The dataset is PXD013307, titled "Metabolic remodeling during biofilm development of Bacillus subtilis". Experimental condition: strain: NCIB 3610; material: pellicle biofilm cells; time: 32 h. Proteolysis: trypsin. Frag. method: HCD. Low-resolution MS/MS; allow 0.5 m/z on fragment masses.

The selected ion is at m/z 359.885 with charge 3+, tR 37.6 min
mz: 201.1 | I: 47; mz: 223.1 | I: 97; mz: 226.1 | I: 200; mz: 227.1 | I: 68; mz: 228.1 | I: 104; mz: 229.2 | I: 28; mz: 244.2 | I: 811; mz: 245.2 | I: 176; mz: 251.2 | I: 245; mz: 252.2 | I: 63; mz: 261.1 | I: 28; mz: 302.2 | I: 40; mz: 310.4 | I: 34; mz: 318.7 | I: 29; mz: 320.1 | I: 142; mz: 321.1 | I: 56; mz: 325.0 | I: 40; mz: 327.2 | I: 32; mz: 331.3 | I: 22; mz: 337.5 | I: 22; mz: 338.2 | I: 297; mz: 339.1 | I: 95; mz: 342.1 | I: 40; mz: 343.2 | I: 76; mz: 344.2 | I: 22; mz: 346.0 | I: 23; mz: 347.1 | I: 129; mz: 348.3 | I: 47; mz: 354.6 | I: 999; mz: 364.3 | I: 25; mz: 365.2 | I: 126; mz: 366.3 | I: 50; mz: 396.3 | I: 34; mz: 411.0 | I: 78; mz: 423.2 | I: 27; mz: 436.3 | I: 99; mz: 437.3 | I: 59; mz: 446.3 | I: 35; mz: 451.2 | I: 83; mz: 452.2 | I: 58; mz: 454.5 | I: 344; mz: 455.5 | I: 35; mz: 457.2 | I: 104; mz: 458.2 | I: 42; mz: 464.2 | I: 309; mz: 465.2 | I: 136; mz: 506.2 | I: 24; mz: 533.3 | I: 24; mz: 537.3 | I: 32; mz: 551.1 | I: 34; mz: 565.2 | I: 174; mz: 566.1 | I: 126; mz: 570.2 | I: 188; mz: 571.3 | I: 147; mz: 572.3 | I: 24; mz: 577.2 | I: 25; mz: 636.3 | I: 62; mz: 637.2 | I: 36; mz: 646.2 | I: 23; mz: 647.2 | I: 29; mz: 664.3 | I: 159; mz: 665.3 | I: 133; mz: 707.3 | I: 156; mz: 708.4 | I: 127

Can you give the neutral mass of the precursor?
In daltons, 1076.633, from (m/z − 1.00728) × 3.

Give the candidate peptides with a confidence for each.
1. GISLHLNVPK, 99%

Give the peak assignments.
y2-H2O (226.1), y2 (244.2), y8^2+ (454.5), y4 (457.2), y4 isotope (458.2), y5 (570.2), y6 (707.3)